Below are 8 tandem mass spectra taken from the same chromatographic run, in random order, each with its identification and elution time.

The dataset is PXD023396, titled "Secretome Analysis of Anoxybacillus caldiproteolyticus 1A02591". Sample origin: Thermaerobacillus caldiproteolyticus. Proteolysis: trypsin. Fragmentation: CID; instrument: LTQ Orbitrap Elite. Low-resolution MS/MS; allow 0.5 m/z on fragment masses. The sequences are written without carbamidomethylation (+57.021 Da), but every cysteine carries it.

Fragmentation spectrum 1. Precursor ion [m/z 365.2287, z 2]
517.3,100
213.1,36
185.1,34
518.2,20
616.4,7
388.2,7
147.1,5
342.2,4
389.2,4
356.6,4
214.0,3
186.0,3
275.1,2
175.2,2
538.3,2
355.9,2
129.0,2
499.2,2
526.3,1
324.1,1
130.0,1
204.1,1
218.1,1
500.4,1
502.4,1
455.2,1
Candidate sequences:
#1 LVEIAGK (confidence 0.99)
Identified fragments:
- y1, 147.1
- a2, 185.1
- y2, 204.1
- b2, 213.1
- y3, 275.1
- b3, 342.2
- y4, 388.2
- y5, 517.3
- y5 13C, 518.2
- b5, 526.3
- y6, 616.4
tR = 38.6 min

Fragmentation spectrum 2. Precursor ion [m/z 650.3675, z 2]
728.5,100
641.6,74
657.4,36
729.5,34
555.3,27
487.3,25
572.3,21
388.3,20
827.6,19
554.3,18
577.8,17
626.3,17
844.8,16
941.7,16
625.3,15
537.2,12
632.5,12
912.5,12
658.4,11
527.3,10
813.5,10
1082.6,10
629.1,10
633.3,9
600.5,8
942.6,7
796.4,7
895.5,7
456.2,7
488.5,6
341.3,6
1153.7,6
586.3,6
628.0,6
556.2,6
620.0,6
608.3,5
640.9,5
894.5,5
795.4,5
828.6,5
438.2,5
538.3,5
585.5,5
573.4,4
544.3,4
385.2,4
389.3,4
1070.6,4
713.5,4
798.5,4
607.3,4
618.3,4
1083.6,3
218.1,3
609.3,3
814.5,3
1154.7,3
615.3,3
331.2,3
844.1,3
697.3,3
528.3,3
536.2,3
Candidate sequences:
#1 AGTENVAGIVGLAK (confidence 0.99)
Identified fragments:
- y2, 218.1
- b4-H2O, 341.3
- y4, 388.3
- y4 13C, 389.3
- b5-NH3, 456.2
- y5, 487.3
- y5 13C, 488.5
- a6, 544.3
- b6-H2O, 554.3
- b6-NH3, 555.3
- b6-NH3 13C, 556.2
- b6, 572.3
- b6 13C, 573.4
- y12++, 586.3
- y6, 600.5
- b7-H2O, 625.3
- b7-NH3, 626.3
- precursor-H2O++, 641.6
- y7, 657.4
- y7 13C, 658.4
- y8, 728.5
- y8 13C, 729.5
- b9-H2O, 795.4
- b9-NH3, 796.4
- b9, 813.5
- b9 13C, 814.5
- y9, 827.6
- y9 13C, 828.6
- b10-H2O, 894.5
- b10-NH3, 895.5
- b10, 912.5
- y10, 941.7
- y10 13C, 942.6
- y11, 1070.6
- b12, 1082.6
- b12 13C, 1083.6
tR = 78.2 min

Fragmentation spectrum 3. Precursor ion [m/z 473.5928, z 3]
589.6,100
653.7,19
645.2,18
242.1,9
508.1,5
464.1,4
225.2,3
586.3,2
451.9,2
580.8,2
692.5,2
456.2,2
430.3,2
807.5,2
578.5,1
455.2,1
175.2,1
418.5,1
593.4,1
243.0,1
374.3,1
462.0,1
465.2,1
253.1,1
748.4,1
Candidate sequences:
#1 IQYGGSVKPDNIK (confidence 0.99)
Identified fragments:
- b2-NH3, 225.2
- b2, 242.1
- y10++, 508.1
- y5, 586.3
- y11++, 589.6
- y12-NH3++, 645.2
- y12++, 653.7
tR = 38.8 min

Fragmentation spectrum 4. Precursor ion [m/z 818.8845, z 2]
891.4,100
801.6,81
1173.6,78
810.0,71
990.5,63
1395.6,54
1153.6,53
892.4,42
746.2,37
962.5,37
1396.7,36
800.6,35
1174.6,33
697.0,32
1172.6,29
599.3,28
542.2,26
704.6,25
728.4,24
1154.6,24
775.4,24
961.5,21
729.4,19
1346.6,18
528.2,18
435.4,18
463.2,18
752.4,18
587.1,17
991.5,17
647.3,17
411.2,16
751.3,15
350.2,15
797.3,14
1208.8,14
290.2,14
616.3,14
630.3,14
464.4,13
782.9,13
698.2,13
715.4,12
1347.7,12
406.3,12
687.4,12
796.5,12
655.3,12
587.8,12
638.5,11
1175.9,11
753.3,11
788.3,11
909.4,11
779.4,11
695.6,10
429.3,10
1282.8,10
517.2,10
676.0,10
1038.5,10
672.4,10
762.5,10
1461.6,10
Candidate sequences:
#1 IQNQYVYEAVEGSH (confidence 0.99)
Identified fragments:
- y4-H2O, 411.2
- y4, 429.3
- y5, 528.2
- y6, 599.3
- b5-NH3, 630.3
- b5, 647.3
- y7 or b6-H2O, 728.4
- y13++, 762.5
- precursor-H2O++, 810.0
- y8, 891.4
- y8 13C, 892.4
- b7, 909.4
- y9, 990.5
- y9 13C, 991.5
- b8, 1038.5
- y10, 1153.6
- y10 13C, 1154.6
- y12, 1395.6
- y12 13C, 1396.7
tR = 66.3 min

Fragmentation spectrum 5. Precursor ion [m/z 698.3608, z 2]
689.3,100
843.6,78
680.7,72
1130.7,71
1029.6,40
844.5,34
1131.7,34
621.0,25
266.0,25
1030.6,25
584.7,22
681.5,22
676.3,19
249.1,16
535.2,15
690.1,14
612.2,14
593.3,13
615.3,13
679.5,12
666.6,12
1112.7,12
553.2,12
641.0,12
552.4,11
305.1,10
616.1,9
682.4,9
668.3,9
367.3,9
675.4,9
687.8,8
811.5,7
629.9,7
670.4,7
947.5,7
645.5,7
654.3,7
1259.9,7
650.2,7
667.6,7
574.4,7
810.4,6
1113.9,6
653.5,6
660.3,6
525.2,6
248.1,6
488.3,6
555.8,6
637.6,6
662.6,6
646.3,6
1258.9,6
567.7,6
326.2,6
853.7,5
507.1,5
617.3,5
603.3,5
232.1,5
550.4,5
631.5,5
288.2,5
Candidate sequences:
#1 HQTWPTASAALGR (confidence 0.99)
Identified fragments:
- y2, 232.1
- b2-H2O, 248.1
- b2-NH3, 249.1
- b2, 266.0
- b3, 367.3
- a4, 525.2
- b4-H2O, 535.2
- b4, 553.2
- y6, 574.4
- y12-H2O++, 621.0
- y12++, 629.9
- y7, 645.5
- b5, 650.2
- precursor-H2O++, 689.3
- y9, 843.6
- y9 13C, 844.5
- y10, 1029.6
- y10 13C, 1030.6
- y11-H2O, 1112.7
- y11, 1130.7
- y11 13C, 1131.7
- y12, 1258.9
tR = 54.6 min

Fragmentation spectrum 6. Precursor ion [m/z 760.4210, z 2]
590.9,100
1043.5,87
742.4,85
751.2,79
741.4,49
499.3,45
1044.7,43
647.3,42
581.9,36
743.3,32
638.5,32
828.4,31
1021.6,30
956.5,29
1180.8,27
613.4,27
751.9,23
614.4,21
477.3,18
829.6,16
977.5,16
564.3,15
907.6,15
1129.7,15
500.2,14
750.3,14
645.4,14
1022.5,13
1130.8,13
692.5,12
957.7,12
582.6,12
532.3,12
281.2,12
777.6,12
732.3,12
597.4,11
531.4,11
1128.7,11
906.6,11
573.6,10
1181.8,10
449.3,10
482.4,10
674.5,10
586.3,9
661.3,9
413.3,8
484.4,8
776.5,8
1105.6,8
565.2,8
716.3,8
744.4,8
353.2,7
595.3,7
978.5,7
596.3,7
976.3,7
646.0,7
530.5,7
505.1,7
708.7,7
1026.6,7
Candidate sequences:
#1 ILIHSQSGANPLNR (confidence 0.99)
Identified fragments:
- a4, 449.3
- b4, 477.3
- y4, 499.3
- y4 13C, 500.2
- b5, 564.3
- y11++, 590.9
- y5-H2O, 595.3
- y5, 613.4
- y12++, 647.3
- b6, 692.5
- y7, 741.4
- precursor-H2O++, 751.2
- y8, 828.4
- y8 13C, 829.6
- b9, 907.6
- y9, 956.5
- y9 13C, 957.7
- b10, 1021.6
- b10 13C, 1022.5
- y10-NH3, 1026.6
- y10, 1043.5
- y10 13C, 1044.7
tR = 49.0 min

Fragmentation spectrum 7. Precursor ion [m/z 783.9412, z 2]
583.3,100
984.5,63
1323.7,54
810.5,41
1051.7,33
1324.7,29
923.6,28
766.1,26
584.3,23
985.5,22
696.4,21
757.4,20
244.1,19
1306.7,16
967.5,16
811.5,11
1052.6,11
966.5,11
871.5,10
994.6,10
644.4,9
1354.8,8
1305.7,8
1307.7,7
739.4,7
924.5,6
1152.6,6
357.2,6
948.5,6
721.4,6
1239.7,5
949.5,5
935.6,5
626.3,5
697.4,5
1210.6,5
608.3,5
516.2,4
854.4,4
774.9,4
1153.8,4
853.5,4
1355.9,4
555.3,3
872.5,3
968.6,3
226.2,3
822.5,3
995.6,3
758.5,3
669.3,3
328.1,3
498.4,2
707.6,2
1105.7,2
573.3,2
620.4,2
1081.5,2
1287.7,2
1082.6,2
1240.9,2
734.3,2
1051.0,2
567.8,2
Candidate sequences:
#1 VLDSTGALNLPEIPK (confidence 0.99)
Identified fragments:
- y2-H2O, 226.2
- y2, 244.1
- b3, 328.1
- y3, 357.2
- b5, 516.2
- b6-H2O, 555.3
- b6, 573.3
- y5, 583.3
- y5 13C, 584.3
- y12++, 620.4
- b7-H2O, 626.3
- b7, 644.4
- y6, 696.4
- y6 13C, 697.4
- b8-H2O, 739.4
- b8, 757.4
- b8 13C, 758.5
- y7, 810.5
- y7 13C, 811.5
- b9-H2O, 853.5
- b9-NH3, 854.4
- b9, 871.5
- b9 13C, 872.5
- y8, 923.6
- y8 13C, 924.5
- b10-H2O, 966.5
- b10-NH3, 967.5
- b10-NH3 13C, 968.6
- b10, 984.5
- b10 13C, 985.5
- y9, 994.6
- y9 13C, 995.6
- y10, 1051.7
- y10 13C, 1052.6
- b11, 1081.5
- y11, 1152.6
- y11 13C, 1153.8
- b12, 1210.6
- y12, 1239.7
- b13-H2O, 1305.7
- b13-NH3, 1306.7
- b13-NH3 13C, 1307.7
- b13, 1323.7
- b13 13C, 1324.7
- y13, 1354.8
- y13 13C, 1355.9
tR = 84.9 min

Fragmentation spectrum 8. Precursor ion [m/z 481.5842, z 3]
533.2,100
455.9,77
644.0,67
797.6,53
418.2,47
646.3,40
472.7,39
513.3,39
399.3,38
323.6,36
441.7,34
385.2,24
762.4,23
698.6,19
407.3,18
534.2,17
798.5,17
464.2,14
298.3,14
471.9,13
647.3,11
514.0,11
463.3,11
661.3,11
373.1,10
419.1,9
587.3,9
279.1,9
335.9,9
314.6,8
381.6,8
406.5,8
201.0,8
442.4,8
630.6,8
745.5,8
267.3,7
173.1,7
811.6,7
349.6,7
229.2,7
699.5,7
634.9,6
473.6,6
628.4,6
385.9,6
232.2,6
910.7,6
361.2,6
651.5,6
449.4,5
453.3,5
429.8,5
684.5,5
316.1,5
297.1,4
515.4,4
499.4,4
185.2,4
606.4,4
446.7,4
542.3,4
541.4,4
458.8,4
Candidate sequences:
#1 GVLSHGFVLDGEGR (confidence 0.99)
Identified fragments:
- y2, 232.2
- y6++, 323.6
- b7++, 349.6
- y3, 361.2
- y7++, 373.1
- b8++, 399.3
- y4, 418.2
- y4 13C, 419.1
- b9++, 455.9
- b10++, 513.3
- y5, 533.2
- y5 13C, 534.2
- y11++, 587.3
- b12++, 606.4
- y6-H2O, 628.4
- y12++, 644.0
- y6, 646.3
- y6 13C, 647.3
- y7, 745.5
- b8, 797.6
- b8 13C, 798.5
- b9, 910.7
tR = 69.9 min